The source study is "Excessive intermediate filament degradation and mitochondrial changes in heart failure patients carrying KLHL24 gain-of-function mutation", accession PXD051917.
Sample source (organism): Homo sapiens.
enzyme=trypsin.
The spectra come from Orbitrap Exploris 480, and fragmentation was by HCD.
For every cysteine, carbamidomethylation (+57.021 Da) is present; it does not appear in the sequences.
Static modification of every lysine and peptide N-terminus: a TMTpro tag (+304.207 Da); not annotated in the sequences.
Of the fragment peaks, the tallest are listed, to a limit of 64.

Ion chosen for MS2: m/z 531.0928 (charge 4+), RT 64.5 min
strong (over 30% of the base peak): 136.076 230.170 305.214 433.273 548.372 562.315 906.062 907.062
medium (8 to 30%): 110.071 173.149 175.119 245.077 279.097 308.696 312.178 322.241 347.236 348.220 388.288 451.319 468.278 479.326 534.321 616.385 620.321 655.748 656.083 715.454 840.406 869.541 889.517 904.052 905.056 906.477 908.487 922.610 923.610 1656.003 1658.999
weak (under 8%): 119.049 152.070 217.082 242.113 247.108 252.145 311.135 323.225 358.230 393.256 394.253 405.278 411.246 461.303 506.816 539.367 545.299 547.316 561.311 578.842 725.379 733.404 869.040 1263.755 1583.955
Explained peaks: 136.08 immonium Y, 305.21 tag ion, 548.37 y2, 451.32 y1, 468.28 b1, 539.37 y4^2+
Proposed sequence: YSGKPKPK (probable)
Monoisotopic mass: 2120.3464 Da
Matched intensity: 22%
Cleavages seen: 4 of 7
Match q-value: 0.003
Organism: Homo sapiens